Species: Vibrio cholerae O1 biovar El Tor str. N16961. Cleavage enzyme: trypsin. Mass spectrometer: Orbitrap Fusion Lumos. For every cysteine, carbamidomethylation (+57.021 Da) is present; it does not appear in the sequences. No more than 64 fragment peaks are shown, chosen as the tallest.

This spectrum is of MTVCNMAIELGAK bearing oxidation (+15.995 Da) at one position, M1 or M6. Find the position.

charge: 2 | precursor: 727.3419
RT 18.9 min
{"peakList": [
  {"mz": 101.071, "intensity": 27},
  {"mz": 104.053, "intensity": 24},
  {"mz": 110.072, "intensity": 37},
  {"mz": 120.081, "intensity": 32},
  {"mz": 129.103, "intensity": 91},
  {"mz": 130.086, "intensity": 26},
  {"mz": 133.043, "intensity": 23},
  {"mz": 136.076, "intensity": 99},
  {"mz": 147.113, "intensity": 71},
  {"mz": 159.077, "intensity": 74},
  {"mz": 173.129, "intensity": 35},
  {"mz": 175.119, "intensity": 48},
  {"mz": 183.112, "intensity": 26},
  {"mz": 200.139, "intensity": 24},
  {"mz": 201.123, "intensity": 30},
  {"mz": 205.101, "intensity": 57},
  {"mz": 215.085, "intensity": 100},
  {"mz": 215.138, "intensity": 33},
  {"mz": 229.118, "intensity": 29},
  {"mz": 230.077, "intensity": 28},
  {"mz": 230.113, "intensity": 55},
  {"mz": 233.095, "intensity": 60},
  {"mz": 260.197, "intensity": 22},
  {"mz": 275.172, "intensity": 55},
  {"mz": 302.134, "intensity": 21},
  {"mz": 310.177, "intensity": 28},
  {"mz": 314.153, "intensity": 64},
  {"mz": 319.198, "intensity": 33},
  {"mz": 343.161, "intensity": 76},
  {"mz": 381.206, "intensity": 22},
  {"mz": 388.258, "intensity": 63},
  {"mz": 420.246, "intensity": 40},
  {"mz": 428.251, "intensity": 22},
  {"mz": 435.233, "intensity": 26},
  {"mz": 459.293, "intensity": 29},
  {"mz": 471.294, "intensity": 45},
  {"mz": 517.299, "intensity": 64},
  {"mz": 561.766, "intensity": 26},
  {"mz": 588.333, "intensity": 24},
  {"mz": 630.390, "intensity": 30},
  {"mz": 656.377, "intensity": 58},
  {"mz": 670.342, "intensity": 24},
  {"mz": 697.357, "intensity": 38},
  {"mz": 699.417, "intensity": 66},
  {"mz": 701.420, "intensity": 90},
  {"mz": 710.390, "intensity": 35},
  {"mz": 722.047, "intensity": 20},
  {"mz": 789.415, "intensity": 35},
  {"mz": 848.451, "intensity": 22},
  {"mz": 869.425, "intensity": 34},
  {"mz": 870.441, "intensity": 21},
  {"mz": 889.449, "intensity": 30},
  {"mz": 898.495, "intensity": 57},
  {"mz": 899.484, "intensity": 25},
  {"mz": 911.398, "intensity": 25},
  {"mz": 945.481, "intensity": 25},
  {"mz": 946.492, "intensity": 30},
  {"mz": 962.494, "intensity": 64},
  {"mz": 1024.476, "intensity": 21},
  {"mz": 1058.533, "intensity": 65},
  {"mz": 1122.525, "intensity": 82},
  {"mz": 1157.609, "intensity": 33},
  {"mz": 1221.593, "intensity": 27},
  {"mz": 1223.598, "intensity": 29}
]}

Ion(s) b2 at 233.095, y9 at 962.494 and y10 at 1122.525: match for M6, no match for M1. The site is M6, that is, MTVCNM[Oxidation]AIELGAK.

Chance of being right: 90%
Fragment ions:
m/z 215.085: b2-H2O
m/z 129.103: y1-H2O
m/z 701.420: y7
m/z 1122.525: y10
m/z 147.113: y1
m/z 1058.533: y10-CH4SO
m/z 314.153: b3-H2O
m/z 962.494: y9
m/z 517.299: y5
m/z 388.258: y4
m/z 233.095: b2
m/z 205.101: a2
m/z 898.495: y9-CH4SO
m/z 275.172: y3
m/z 630.390: y6
m/z 201.123: y2-NH3
m/z 1221.593: y11
m/z 561.766: y10++
m/z 130.086: y1-NH3
m/z 945.481: y9-NH3
m/z 104.053: Imm-M
m/z 200.139: y2-H2O
m/z 133.043: Imm-C(cam)
m/z 848.451: y8